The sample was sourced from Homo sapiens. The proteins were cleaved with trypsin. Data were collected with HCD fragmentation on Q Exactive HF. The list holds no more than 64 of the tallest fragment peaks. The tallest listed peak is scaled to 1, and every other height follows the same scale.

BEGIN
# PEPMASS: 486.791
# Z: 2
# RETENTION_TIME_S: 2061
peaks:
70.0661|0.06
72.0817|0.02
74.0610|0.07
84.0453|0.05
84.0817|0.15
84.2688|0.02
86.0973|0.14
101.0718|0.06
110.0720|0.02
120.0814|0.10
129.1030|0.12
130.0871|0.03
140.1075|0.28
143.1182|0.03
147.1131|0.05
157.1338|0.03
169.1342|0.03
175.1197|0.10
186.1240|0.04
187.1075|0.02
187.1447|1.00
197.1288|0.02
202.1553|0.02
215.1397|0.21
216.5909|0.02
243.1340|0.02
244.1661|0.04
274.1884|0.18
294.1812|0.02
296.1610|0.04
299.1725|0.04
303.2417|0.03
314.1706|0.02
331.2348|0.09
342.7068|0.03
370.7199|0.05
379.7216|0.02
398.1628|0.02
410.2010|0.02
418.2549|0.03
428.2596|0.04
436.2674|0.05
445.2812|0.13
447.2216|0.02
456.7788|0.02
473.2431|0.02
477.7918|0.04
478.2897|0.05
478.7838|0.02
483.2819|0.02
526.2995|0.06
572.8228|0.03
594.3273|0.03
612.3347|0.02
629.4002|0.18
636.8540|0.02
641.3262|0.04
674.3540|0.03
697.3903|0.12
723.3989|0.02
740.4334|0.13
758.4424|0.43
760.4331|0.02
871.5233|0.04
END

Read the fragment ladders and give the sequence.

Precursor: m/z 486.791; charge: 2+; neutral mass: 971.567 Da.

The y ladder begins at 19.018 (water plus a proton) and is read from the C-terminus:
y1 147.1131: +128.0953 = K
y ion 331.2348: +184.1217 = a gap consistent with A + L/I
y ion 445.2812: +114.0464 = N
y ion 629.4002: +184.1190 = a gap consistent with A + L/I
y ion 758.4424: +129.0422 = E
y ion 871.5233: +113.0809 = L/I
Beyond the last y ion, up to the whole peptide (MH+): 101.05 = T

The steps fix TLE{184.1190}N{184.1217}K, where a mass stands for residues that they leave open. Each L may be isoleucine.

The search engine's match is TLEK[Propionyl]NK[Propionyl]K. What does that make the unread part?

- K[Propionyl]: calculated 184.121, observed 184.1190
- K[Propionyl]: calculated 184.121, observed 184.1217
The whole peptide comes to 971.565 Da, against 971.567 measured.

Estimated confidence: 0.90
Annotated peaks:
ion	m/z
y1	147.1131
y2	331.2348
y3	445.2812
y4	629.4002
y5	758.4424
y5++	379.7216
y6	871.5233
y6++	436.2674
b2	215.1397
y1-H2O	129.1030
y1-NH3	130.0871
y5-H2O	740.4334
y5-H2O++	370.7199
b2-H2O	197.1288
a1	74.0610
a2	187.1447
int. LE	243.1340
int. EK[Propionyl]-H2O	296.1610
int. K[Propionyl]N	299.1725
int. EK[Propionyl]	314.1706
int. EK[Propionyl]NK[Propionyl]	612.3347
imm(E-H2O)	84.0453
imm(K-NH3)	84.0817
imm(L/I)	86.0973